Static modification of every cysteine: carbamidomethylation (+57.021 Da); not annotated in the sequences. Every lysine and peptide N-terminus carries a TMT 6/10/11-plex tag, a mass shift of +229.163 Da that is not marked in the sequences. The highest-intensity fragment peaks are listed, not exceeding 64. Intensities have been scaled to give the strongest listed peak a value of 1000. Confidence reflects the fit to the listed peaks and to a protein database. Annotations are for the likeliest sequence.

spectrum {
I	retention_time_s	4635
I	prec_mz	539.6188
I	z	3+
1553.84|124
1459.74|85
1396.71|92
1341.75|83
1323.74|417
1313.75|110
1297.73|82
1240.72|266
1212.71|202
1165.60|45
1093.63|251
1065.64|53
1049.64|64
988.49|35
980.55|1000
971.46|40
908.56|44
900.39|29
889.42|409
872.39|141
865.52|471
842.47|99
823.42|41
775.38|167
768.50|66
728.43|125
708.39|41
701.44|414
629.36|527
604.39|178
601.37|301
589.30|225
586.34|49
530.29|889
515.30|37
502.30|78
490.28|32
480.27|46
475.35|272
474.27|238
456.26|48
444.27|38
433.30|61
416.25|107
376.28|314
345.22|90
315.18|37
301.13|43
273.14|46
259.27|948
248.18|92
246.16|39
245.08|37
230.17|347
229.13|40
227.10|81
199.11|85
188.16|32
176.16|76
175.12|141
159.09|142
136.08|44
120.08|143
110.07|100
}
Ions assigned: 159.09 is immonium W; 175.12 is y1; 229.13 is y2-NH3; 230.17 is tag ion; 246.16 is y2; 345.22 is y3; 416.25 is b1; 456.26 is y4-H2O; 474.27 is y4; 502.30 is a2; 530.29 is b2; 589.30 is y5; 601.37 is a3; 629.36 is b3; 728.43 is b4; 775.38 is y6; 842.47 is b5; 872.39 is y7-NH3; 889.42 is y7; 971.46 is y8-NH3; 988.49 is y8
Candidate sequences:
1. WNVVNWDEVAR 99%
Monoisotopic mass: 1615.8310 Da
Backbone bonds with an ion: 10 of 10
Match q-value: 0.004
Termini: one end was not made by the enzyme
Order not shown by the fragments: none

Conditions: The sample comes from Bacillus subtilis PY79. Recorded for this sample: strain: PY79; material: mature spores; extract: high pH reversed-phase peptide fraction; fraction: 5. Proteolysis: trypsin. Instrument | Orbitrap Fusion.